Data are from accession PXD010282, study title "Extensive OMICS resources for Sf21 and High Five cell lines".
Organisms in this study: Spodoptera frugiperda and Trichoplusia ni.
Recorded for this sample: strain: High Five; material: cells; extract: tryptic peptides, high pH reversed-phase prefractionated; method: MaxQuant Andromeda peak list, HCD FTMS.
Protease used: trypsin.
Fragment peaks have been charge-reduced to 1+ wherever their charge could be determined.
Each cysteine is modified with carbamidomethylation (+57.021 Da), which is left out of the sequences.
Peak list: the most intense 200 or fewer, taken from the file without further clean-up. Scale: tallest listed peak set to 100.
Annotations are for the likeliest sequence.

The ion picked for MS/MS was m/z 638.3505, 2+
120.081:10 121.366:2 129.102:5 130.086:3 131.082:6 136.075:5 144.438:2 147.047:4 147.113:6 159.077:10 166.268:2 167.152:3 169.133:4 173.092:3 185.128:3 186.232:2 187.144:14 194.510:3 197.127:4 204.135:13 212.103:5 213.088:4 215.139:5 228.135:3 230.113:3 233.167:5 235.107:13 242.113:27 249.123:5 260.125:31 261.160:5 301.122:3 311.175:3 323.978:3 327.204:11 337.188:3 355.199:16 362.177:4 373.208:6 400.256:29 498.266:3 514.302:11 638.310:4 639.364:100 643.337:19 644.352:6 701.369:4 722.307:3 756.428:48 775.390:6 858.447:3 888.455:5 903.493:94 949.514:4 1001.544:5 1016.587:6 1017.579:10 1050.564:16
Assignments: y1+ +K = 147.113, y2+ +G = 204.135, y4+ +PV = 400.256, y5+ +N = 514.302, y6+ +E = 643.337, y7+ +L = 756.428, y8+ +F = 903.493, y9+ +L = 1016.587, b2+ +SA = 159.077, b3+ +T = 260.125, b4+ +L = 373.208, y1-H2O+ = 129.102, y1-NH3+ = 130.086, b3-H2O+ = 242.113, b4-H2O+ = 355.199, b8-H2O+ = 858.447, a2+ = 131.082, PV-CO internal = 169.133, AT internal = 173.092, TL-CO internal = 187.144, PV internal = 197.127, NP internal = 212.103, TL internal = 215.139, LF-CO internal = 233.167, LF internal = 261.160, imm. F = 120.081
Peptide candidates:
1. SATLFLENPVGK, 99%
Elemental formula: C58H94N14O18
Calculated monoisotopic mass: 1274.6871 Da
Explained intensity: 61%
Cleavages seen: 9 of 11
Measured neutral mass: 1274.686 Da
Stretches of unproven order: S1-A2, P9-V10